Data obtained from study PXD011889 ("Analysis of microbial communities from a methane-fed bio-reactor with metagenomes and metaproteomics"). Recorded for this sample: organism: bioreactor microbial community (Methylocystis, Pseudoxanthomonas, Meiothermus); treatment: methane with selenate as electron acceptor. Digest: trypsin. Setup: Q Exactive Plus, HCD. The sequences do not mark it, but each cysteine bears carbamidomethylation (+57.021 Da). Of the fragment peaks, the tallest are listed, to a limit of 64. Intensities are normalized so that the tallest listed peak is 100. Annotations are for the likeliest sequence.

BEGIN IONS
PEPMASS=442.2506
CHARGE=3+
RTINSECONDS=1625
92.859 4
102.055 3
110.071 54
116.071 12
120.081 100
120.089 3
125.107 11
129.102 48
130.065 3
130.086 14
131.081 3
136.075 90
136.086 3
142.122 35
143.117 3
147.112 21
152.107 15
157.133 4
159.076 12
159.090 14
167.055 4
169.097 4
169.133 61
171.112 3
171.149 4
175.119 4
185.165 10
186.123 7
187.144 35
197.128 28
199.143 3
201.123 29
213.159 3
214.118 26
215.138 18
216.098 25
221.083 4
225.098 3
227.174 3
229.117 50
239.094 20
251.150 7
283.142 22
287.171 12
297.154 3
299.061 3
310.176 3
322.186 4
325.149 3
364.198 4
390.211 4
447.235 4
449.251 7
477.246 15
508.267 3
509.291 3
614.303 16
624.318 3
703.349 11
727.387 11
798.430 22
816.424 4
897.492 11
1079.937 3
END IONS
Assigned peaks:
147.112	y(1) +K
390.211	y(3) +GW
477.246	y(4) +S
614.303	y(5) +H
727.387	y(6) +I
364.198	y(6)++
798.430	y(7) +A
897.492	y(8) +V
449.251	y(8)++
215.138	b(2) +LT
129.102	y(1)-H2O
130.086	y(1)-NH3
197.128	b(2)-H2O
187.144	a(2)
214.118	internal GGV
216.098	internal TGG
322.186	internal AIH
110.071	H immonium
159.090	W immonium
Candidates:
- LTGGVVAIHSGWK | 0.99
Modifications: none
Calculated mass: 1323.7299 Da
Backbone bonds with an ion: 8 of 12
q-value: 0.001
Observed mass: 1323.730 Da
Order not shown by the fragments: L1-T2, G3-V5, G11-W12